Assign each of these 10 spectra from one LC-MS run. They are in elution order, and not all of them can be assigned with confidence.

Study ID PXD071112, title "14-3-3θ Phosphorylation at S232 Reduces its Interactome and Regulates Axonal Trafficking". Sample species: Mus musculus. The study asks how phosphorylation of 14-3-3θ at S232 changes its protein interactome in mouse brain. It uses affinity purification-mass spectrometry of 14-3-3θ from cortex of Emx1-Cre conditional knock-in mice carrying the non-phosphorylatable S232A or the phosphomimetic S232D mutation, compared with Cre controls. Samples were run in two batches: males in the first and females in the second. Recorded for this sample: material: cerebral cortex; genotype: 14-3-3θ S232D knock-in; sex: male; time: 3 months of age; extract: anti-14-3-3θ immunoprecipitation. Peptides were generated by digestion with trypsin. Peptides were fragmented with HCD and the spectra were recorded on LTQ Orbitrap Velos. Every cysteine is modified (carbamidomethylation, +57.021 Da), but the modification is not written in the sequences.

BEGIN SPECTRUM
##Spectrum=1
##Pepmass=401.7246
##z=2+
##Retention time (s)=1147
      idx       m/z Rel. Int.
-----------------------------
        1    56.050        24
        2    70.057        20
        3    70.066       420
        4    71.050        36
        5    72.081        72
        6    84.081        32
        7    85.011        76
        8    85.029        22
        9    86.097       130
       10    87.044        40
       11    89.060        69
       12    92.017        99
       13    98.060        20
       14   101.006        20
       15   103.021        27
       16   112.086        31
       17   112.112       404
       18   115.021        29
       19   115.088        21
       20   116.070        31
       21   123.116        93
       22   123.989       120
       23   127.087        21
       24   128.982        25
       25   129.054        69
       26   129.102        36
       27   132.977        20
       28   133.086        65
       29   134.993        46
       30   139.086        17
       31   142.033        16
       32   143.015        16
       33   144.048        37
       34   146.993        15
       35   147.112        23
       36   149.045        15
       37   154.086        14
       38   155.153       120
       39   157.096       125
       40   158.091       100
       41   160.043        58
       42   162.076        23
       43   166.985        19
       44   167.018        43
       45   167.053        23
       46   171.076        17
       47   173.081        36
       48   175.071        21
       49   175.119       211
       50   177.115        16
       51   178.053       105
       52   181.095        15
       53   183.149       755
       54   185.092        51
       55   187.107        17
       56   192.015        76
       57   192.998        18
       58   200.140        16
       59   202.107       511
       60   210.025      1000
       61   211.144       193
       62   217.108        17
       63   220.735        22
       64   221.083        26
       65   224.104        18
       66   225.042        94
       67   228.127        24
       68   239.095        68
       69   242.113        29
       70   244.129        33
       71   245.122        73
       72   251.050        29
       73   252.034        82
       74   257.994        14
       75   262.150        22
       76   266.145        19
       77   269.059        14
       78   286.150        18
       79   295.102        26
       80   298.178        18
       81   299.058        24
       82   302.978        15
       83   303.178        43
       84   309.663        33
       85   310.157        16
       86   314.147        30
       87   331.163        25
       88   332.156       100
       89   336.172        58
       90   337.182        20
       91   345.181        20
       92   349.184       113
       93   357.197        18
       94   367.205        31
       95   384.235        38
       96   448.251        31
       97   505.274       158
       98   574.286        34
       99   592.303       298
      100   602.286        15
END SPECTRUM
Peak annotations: y1 at 175.119, y2 at 262.150, y3 at 349.184, y4 at 448.251, y5 at 505.274, y6 at 592.303, b2 at 211.144, b3 at 298.178, y1-NH3 at 158.091, y2-NH3 at 245.122, y3-NH3 at 332.156, y6-H2O at 574.286, b4-H2O at 337.182, a1 at 112.112, a2 at 183.149, int SGV at 244.129, int SGVS at 331.163, imm. V at 72.081, imm. L/I at 86.097, imm. R-NH3 at 112.086
Proposed peptide: [Delta:H(2)C(2)]-LASGVSSR 85%
Calculated mass: 801.4345 Da
Precursor mass error: +0.2 ppm
Cleavages seen: 6 of 7
Precursor neutral mass: 801.435 Da
Order not shown by the fragments: L1-A2

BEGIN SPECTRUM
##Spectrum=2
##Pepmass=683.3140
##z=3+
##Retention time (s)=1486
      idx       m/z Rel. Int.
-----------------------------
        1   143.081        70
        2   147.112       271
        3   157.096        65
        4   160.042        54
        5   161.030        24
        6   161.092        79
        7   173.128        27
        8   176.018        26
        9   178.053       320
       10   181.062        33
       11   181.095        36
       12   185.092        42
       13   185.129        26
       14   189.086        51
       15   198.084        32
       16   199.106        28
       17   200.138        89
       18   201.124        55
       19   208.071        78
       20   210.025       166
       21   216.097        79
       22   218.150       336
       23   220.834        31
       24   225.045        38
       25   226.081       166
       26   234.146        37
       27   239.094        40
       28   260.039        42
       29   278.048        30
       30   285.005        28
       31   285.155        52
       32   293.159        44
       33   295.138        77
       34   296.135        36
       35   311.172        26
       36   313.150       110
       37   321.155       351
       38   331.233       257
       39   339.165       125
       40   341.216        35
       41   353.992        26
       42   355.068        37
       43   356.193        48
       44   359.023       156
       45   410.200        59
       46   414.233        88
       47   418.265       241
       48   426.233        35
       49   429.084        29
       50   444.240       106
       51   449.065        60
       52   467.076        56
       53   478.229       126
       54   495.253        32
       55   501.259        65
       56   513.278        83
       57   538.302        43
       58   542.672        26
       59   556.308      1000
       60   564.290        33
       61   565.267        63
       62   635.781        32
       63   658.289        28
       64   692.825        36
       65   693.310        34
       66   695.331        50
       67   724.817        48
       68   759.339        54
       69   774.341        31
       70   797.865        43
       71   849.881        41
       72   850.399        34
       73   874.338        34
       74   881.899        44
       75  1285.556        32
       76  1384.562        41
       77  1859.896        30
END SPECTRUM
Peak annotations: y1 at 147.112, y2 at 234.146, y4 at 478.229, y5 at 565.267, y7 at 759.339, y13²⁺ at 724.817, y14²⁺ at 774.341, y16²⁺ at 881.899, b2 at 189.086, y4-CH4SO at 414.233, a2 at 161.092
Proposed peptide: STPSQVTSEEKDGHSPM[Oxidation]SK 35%
Precursor neutral mass: 2046.920 Da

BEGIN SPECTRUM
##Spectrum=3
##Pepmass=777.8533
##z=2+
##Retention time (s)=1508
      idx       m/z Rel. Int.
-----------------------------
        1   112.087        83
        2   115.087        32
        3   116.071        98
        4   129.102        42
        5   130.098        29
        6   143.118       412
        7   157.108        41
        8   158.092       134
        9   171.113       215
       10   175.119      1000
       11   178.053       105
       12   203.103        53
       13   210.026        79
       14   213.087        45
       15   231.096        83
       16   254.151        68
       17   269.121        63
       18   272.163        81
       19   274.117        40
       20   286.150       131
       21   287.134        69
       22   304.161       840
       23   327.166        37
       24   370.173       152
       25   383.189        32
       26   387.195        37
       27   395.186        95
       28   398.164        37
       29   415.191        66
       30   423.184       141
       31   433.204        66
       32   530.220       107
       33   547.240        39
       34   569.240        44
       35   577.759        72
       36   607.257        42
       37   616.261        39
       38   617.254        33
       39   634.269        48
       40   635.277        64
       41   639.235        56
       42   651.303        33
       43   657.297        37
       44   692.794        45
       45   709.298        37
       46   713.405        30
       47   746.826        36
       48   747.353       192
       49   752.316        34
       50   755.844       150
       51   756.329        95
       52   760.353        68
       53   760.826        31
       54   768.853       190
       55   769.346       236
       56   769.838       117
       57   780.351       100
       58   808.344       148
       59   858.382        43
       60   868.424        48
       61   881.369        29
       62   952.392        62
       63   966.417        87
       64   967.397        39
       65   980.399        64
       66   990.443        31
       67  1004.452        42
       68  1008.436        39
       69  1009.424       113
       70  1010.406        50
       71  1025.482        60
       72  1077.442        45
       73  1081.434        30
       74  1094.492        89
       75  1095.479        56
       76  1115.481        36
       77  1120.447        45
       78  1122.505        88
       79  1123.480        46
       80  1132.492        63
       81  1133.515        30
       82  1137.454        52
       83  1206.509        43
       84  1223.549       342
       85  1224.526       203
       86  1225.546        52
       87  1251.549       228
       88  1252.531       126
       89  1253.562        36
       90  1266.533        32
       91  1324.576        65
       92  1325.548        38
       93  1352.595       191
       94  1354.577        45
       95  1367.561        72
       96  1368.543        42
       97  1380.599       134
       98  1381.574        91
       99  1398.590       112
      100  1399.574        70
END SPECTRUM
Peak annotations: y1 at 175.119, y2 at 304.161, y3 at 433.204, y4 at 547.240, y5 at 634.269, y6 at 747.353, y9 at 1004.452, y12²⁺ at 692.794, b2 at 171.113, b3 at 272.163, b4 at 423.184, b8 at 808.344, b11 at 1122.505, b12 at 1251.549, b13 at 1380.599, y1-H2O at 157.108, y1-NH3 at 158.092, y2-H2O at 286.150, y2-NH3 at 287.134, y3-H2O at 415.191, y4-NH3 at 530.220, y5-H2O at 616.261, y5-NH3 at 617.254, y7-H2O at 858.382, y10-NH3 at 1115.481, y11-NH3 at 1266.533, y12-NH3 at 1367.561, b3-H2O at 254.151, b10-H2O at 990.443, a2 at 143.118, a4 at 395.186, a8 at 780.351, a12 at 1223.549, a13 at 1352.595, prec-H2O²⁺ at 768.853, prec-NH3²⁺ at 769.346, imm. R-NH3 at 112.087
Proposed peptide: AVTEQGAELSNEER + a sodium ion in place of a proton (+21.982 Da) (site open) 90%
Organism: Mus musculus
Precursor neutral mass: 1553.692 Da

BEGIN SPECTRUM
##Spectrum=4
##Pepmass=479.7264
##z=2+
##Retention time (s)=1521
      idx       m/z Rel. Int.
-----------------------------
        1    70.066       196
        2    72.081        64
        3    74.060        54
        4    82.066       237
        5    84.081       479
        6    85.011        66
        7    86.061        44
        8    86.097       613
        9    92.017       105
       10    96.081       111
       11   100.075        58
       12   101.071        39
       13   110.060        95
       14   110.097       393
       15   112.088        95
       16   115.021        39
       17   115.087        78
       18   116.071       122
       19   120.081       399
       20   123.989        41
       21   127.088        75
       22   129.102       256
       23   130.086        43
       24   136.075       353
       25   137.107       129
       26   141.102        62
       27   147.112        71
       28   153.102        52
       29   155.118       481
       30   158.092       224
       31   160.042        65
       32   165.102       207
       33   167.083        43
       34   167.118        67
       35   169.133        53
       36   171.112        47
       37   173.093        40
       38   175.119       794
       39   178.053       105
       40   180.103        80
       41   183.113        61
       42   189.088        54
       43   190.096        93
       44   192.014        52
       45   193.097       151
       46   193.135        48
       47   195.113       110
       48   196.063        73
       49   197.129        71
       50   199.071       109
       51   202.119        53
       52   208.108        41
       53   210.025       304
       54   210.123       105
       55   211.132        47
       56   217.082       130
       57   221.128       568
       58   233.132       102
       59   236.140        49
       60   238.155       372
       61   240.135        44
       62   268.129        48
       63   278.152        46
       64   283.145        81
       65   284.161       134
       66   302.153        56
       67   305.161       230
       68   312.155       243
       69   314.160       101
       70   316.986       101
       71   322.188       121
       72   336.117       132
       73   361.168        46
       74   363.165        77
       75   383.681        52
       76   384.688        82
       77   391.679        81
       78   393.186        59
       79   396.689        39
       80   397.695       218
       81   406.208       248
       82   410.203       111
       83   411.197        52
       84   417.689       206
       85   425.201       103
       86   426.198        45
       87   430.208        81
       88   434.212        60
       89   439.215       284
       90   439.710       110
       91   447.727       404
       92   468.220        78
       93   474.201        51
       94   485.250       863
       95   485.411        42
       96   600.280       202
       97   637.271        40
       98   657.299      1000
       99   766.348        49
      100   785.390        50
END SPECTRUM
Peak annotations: y1 at 175.119, y2 at 322.188, y3 at 485.250, y4 at 600.280, y5 at 657.299, y6 at 785.390, b2 at 302.153, b4 at 474.201, b5 at 637.271, y1-NH3 at 158.092, y2-NH3 at 305.161, y3-NH3 at 468.220, y6-NH3²⁺ at 384.688, b2-CH4SO at 238.155, b4-CH4SO at 410.203, prec-CH4SO²⁺ at 447.727, int GDY at 336.117, imm. K-NH3 at 84.081, imm. R-NH3 at 112.088, imm. F at 120.081, imm. Y at 136.075
Proposed peptide: [Delta:H(2)C(2)]-M[Oxidation]KGDYFR 85%
Calculated mass: 957.4378 Da
Precursor mass error: +0.4 ppm
Cleavages seen: 6 of 6
Precursor neutral mass: 957.438 Da
Order not shown by the fragments: none

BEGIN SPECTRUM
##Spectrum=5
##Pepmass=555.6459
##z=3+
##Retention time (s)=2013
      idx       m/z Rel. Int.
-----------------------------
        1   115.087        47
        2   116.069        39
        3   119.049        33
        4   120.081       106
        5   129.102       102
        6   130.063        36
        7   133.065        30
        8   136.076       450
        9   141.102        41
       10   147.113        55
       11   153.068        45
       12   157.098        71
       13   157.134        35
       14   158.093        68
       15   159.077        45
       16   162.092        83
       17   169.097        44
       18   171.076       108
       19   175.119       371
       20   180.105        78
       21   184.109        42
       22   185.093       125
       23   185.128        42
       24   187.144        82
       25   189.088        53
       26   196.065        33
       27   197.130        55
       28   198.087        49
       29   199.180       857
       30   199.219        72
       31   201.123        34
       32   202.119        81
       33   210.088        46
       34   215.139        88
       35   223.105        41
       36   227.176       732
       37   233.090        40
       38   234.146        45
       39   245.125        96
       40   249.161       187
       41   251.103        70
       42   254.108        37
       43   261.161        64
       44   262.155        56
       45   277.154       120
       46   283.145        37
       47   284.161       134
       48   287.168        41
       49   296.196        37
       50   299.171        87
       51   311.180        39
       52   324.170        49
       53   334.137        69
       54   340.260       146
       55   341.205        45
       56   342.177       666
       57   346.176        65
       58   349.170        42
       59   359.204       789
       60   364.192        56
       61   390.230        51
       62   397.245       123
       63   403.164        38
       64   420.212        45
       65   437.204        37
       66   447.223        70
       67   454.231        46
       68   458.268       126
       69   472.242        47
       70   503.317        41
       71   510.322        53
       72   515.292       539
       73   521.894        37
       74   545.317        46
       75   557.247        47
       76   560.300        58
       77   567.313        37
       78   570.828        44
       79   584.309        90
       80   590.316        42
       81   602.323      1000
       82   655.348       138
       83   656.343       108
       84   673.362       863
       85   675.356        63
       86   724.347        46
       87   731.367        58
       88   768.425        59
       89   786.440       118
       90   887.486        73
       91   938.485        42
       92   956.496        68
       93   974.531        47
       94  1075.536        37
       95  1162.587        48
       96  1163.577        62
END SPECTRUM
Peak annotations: y1 at 175.119, y2 at 262.155, y3 at 359.204, y3²⁺ at 180.105, y4 at 458.268, y5 at 515.292, y6 at 602.323, y7 at 673.362, y8 at 786.440, y9 at 887.486, y10 at 974.531, y12 at 1162.587, b2 at 227.176, b3 at 340.260, b4 at 503.317, y1-NH3 at 158.093, y2-NH3 at 245.125, y3-NH3 at 342.177, y6-H2O at 584.309, y7-H2O at 655.348, y7-NH3 at 656.343, y8-H2O at 768.425, a2 at 199.180, int GV-CO at 129.102, int GV at 157.098, int LA-CO at 157.134, int AS at 159.077, int ST-H2O at 171.076, int PS at 185.093, int LA at 185.128, int TL-CO at 187.144, int ST at 189.088, int VP at 197.130, int TL at 215.139, int YS-H2O at 233.090, int IY-CO at 249.161, int YS at 251.103, int IY at 277.154, int VPS at 284.161, imm. Y at 136.076
Proposed peptide: LLIYSTSTLASGVPSR 75%
Precursor neutral mass: 1663.916 Da

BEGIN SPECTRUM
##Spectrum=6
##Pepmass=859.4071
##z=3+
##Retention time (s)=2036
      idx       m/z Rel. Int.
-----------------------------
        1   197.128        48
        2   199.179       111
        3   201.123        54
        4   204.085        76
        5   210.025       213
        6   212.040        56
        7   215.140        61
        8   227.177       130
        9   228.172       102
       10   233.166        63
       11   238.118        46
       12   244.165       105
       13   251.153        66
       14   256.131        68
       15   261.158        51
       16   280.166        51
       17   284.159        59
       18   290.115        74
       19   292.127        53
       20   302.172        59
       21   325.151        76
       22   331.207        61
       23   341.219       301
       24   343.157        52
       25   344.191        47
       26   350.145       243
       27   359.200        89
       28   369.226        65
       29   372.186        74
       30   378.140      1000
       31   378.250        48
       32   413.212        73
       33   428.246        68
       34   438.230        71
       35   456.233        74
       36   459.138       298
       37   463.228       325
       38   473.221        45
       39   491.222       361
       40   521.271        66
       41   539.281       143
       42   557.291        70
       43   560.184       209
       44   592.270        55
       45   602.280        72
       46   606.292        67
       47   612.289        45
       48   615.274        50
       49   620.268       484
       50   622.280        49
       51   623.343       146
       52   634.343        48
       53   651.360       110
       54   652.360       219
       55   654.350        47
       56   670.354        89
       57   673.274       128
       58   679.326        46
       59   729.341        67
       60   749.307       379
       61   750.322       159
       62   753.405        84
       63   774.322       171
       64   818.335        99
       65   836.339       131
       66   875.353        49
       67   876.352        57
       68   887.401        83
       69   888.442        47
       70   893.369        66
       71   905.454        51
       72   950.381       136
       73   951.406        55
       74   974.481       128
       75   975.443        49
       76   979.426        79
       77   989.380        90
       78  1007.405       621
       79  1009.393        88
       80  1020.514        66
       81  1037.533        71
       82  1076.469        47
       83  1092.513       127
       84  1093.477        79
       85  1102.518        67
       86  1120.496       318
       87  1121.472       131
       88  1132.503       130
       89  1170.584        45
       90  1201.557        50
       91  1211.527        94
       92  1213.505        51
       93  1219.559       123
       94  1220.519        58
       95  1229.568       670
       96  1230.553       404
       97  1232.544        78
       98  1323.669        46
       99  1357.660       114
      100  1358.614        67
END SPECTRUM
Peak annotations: y4 at 456.233, y16²⁺ at 975.443, y18²⁺ at 1076.469, b11²⁺ at 634.343, b19²⁺ at 1132.503
Proposed peptide: LYFSDATLDKIERCEYDGSHR at M+1 35%
Precursor neutral mass: 2575.199 Da (M+1 peak)

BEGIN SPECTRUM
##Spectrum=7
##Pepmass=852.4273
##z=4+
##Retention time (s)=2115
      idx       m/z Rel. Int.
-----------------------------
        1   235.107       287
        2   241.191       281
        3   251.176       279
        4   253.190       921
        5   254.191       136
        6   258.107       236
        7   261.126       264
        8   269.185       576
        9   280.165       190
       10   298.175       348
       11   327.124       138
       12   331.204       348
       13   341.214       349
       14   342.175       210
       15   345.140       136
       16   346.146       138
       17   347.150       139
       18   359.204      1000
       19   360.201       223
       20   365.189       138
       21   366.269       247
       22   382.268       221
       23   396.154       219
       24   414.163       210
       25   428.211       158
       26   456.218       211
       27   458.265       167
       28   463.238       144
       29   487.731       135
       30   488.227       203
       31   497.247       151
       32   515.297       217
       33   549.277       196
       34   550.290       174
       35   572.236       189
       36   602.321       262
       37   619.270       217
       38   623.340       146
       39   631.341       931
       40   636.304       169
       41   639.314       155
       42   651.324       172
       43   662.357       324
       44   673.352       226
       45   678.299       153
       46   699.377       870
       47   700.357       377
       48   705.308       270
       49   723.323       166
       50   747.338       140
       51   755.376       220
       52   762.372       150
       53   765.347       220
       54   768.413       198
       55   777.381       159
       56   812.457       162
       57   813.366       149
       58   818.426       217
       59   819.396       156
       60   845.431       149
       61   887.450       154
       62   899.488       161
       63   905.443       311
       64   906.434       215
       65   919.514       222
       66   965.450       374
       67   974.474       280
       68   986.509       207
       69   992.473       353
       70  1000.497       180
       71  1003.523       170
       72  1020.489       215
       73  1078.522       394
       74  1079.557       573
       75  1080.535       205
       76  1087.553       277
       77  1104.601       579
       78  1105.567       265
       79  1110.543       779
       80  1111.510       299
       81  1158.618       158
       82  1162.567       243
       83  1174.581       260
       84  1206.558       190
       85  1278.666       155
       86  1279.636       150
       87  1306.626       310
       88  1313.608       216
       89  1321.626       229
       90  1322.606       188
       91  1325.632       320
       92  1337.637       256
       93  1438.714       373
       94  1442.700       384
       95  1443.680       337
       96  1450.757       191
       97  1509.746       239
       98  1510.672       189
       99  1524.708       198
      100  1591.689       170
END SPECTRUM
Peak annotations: nothing assigned
Proposed peptide: no reliable match
Precursor neutral mass: 3405.680 Da

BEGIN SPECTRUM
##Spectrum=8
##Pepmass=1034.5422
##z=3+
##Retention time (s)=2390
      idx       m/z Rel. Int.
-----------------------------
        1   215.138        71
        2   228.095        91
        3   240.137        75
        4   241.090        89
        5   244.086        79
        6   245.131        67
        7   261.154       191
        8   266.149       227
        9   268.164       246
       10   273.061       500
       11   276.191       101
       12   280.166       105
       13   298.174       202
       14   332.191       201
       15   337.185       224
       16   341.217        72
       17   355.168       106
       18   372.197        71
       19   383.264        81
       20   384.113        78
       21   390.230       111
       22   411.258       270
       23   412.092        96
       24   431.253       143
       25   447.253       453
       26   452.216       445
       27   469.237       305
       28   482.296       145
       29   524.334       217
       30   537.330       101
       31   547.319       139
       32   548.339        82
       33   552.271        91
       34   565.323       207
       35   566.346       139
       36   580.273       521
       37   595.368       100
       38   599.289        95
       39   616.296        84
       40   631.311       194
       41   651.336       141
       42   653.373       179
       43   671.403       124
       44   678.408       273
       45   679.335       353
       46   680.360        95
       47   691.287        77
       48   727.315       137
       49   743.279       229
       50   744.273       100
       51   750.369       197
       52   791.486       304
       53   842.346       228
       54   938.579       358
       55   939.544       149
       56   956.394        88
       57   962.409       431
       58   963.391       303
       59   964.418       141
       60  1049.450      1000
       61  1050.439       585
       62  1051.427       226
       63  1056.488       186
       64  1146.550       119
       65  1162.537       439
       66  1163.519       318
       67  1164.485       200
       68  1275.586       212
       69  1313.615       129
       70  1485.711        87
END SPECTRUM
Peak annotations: nothing assigned
Proposed peptide: none found
Precursor neutral mass: 3100.605 Da

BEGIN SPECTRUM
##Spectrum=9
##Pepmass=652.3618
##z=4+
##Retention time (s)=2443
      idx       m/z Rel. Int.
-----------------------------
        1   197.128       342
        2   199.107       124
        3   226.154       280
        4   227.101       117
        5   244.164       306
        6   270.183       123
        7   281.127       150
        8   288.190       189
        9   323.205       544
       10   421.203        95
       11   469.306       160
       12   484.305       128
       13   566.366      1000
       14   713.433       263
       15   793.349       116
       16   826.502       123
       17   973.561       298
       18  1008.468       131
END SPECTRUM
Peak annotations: nothing assigned
Proposed peptide: no peptide assigned
Precursor neutral mass: 2605.418 Da

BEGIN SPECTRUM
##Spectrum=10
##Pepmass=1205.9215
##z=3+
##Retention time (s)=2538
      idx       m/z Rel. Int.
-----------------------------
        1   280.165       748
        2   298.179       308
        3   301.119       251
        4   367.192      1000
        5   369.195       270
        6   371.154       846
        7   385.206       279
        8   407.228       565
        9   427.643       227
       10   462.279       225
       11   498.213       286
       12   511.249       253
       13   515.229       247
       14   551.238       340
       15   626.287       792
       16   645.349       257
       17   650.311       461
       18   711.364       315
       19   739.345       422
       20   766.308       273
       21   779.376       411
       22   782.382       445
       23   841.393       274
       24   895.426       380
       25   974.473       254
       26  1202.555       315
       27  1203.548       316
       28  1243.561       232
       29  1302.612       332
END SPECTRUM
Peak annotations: y16²⁺ at 779.376, b3 at 301.119, b12²⁺ at 650.311
Proposed peptide: NEGHEEKPLPPAQSQTQEGGPAAGKASGADQRDTR at M+1 45%
Precursor neutral mass: 3614.743 Da (M+1 peak)